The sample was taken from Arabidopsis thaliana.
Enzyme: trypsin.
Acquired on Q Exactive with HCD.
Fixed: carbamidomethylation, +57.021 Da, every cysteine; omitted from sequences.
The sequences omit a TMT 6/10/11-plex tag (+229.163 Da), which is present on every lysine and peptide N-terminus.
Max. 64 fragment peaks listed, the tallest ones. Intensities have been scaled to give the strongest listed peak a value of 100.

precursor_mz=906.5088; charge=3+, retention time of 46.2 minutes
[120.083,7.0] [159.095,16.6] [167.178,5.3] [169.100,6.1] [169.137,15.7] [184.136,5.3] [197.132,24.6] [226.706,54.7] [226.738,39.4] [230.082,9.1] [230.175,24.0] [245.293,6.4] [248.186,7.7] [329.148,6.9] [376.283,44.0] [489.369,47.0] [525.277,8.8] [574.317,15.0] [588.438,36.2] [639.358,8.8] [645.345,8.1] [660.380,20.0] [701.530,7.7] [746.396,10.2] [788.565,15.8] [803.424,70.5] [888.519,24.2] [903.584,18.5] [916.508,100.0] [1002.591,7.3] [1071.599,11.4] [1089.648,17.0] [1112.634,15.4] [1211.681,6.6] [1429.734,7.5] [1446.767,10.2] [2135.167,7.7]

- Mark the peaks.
  y1 +K = 376.28 | y2 +L = 489.37 | y3 +V = 588.44 | y4 +L = 701.53 | y5 +S = 788.57 | y6 +D = 903.58 | y7 +W = 1089.65 | y9^2+ +ST = 639.36 | b3 +QDT = 574.32 | b4 +A = 645.35 | b5 +T = 746.40 | b6 +G = 803.42 | b7 +I = 916.51 | b9 +PV = 1112.63 | b10 +V = 1211.68 | a7 = 888.52 | int PV-CO = 169.14 | int PV = 197.13 | int ND = 230.08 | int VND = 329.15 | int PVVND = 525.28 | immonium W = 159.10 | intact tag = 230.18

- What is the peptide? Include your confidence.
  1. QDTATGIPVVNDSTWDSLVLK: 0.99

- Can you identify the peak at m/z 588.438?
  Ion y3 is the peak at m/z 588.438: the last 3 residues (VLK), charge 1+.

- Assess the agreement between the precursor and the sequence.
  Taking 906.4969 as the calculated m/z, the error equals +13.1 ppm.

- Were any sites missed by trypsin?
  It has none.

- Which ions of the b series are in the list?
  b3, b4, b5, b6, b7, b9 and b10.